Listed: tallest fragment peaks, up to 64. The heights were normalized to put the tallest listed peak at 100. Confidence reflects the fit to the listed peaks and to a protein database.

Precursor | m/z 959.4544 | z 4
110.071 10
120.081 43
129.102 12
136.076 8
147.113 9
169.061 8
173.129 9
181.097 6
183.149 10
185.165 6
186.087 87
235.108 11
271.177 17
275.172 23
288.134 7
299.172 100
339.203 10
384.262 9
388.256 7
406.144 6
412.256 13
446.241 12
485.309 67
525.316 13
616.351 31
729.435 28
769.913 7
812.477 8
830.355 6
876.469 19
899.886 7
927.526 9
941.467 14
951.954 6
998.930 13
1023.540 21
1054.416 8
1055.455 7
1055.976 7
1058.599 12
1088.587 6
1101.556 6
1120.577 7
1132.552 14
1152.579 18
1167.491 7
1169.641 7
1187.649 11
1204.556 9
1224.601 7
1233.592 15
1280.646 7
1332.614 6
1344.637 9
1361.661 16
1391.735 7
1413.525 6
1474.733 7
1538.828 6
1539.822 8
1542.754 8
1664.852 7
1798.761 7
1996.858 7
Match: no confident match
Precursor neutral mass: 3833.788 Da

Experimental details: Sample source (organism): Borreliella burgdorferi. The sample: run type: fraction series; strain: B31-5A4; extract: total proteome, high pH reversed-phase fractionation; fraction: fraction 11.